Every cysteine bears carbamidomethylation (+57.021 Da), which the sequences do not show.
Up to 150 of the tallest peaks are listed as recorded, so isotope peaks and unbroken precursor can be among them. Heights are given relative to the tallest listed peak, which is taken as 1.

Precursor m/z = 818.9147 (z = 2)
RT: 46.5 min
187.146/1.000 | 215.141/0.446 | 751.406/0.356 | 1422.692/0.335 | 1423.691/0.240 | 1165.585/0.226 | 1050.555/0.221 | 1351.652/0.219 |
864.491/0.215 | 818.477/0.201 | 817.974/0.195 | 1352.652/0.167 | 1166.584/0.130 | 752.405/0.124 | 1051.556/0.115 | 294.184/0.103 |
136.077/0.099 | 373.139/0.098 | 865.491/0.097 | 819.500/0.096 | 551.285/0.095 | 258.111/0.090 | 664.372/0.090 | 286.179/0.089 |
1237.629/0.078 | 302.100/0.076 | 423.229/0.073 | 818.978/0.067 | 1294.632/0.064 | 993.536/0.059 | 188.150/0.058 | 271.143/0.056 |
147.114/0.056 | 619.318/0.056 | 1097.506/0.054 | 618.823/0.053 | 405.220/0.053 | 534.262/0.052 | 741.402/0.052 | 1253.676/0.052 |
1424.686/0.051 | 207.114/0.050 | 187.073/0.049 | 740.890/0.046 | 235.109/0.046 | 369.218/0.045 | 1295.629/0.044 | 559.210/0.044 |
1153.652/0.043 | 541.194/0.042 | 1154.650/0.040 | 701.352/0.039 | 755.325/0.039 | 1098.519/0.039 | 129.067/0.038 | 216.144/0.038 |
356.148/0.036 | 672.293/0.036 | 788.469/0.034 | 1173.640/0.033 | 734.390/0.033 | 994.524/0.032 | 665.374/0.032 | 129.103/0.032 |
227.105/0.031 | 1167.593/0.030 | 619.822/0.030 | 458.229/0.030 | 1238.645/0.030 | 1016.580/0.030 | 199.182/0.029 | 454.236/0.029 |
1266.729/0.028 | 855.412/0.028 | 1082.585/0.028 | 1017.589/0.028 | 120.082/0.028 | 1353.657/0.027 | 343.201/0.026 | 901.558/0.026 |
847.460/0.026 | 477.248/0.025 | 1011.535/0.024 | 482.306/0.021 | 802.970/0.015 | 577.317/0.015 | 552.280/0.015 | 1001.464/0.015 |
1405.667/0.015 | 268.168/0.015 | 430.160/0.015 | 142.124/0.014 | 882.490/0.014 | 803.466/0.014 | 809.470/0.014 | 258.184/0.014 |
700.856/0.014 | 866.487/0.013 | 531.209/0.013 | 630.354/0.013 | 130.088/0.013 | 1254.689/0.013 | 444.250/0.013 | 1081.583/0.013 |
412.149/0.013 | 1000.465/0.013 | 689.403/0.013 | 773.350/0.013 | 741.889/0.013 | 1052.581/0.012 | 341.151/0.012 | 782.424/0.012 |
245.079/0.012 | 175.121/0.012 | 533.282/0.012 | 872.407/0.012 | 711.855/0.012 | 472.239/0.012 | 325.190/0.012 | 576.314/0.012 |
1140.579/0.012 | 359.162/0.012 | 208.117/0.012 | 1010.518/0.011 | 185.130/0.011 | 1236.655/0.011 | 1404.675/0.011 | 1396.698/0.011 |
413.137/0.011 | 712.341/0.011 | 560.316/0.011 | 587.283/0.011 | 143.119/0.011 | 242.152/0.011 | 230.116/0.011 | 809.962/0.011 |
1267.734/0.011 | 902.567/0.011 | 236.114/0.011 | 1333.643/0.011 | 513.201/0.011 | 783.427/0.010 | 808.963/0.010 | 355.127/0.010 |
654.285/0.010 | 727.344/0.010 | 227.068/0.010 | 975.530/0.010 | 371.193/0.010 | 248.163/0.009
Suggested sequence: TIAGEDGEISLQEFK (very high, 99%)
Modifications: none; Chemical formula: C71H113N17O27; Theoretical neutral mass: 1635.7992 Da; Mass error: +9.6 ppm; Explained intensity: 68%; Bonds covered: 13 of 14; Protein match: NADPH oxidase 5 (NOX5, Q96PH1); Residues: 37-51; Taxon: Homo sapiens; Observed mass: 1635.815 Da; Order taken from the database: T1-I2
Identified fragments: 147.114 is y1, 294.184 is y2, 423.229 is y3, 551.285 is y4, 664.372 is y5, 751.406 is y6, 864.491 is y7, 993.536 is y8, 1050.555 is y9, 1165.585 is y10, 1294.632 is y11, 1351.652 is y12, 1422.692 is y13, 711.855 is y13^2, 215.141 is b2, 286.179 is b3, 343.201 is b4, 129.103 is y1-H2O, 130.088 is y1-NH3, 405.220 is y3-H2O, 533.282 is y4-H2O, 534.262 is y4-NH3, 847.460 is y7-NH3, 975.530 is y8-H2O, 1333.643 is y12-H2O, 1404.675 is y13-H2O, 1405.667 is y13-NH3, 268.168 is b3-H2O, 325.190 is b4-H2O, 454.236 is b5-H2O, 755.325 is b8-H2O, 187.146 is a2, 258.184 is a3, 129.067 is int AG, 185.130 is int IA, 187.073 is int GE, 227.068 is int ED-H2O, 230.116 is int QE-CO, 242.152 is int LQ, 245.079 is int ED, 258.111 is int QE, 302.100 is int GED, 371.193 is int LQE, 373.139 is int AGED, 458.229 is int SLQE, 120.082 is Imm-F, 188.150 is a2 13C, 216.144 is b2 13C, 665.374 is y5 13C, 752.405 is y6 13C, 865.491 is y7 13C, 866.487 is y7 13C2, 1051.556 is y9 13C, 1166.584 is y10 13C, 1167.593 is y10 13C2, 1295.629 is y11 13C, 1352.652 is y12 13C, 1353.657 is y12 13C2, 1423.691 is y13 13C, 1424.686 is y13 13C2

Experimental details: Species: Homo sapiens. Protein digestion was performed with trypsin. Acquired with HCD fragmentation.